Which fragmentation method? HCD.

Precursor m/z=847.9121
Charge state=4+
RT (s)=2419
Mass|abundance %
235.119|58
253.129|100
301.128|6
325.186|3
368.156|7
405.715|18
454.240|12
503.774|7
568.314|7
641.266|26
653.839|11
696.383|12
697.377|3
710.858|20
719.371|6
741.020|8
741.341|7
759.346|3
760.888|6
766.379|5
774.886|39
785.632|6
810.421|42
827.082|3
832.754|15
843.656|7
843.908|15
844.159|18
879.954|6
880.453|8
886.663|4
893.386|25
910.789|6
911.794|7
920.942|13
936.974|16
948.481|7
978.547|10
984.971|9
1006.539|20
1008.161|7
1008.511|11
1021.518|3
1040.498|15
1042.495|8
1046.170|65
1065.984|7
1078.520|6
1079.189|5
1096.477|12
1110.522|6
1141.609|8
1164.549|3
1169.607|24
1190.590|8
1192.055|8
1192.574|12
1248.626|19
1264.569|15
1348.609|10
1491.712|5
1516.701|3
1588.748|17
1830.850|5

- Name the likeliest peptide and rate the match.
  RPAGSVQNPVYHNQPLNPAPSRDPHYQDPH (confidence 99%)

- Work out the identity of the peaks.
  235.12,y2-18
253.13,y2
301.13,YH internal
325.19,PLN internal
368.16,y3
405.72,b8^2+
454.24,b9^2+
503.77,b10^2+
568.31,b6
641.27,y5-18
653.84,b12^2+
696.38,b7
710.86,b13^2+
766.38,b14-17^2+
774.89,b14^2+
810.42,b8
832.75,b23^3+
843.66,parent-17^4+
843.91,parent-17^4+ iso1
844.16,parent-17^4+ iso2
879.95,b16^2+
880.45,b16^2+ iso1
893.39,y7
910.79,b25^3+
920.94,y16^2+
936.97,b17^2+
978.55,a10
984.97,y17^2+
1006.54,b10
1046.17,b28^3+
1078.52,b29^3+
1110.52,y19^2+
1141.61,a11
1169.61,b11
1192.06,y20^2+
1248.63,b23^2+
1348.61,y11
1516.70,y13

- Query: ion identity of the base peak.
  The peak at m/z 253.129 is assigned to y2, which represents the last 2 residues (PH), charge 1+.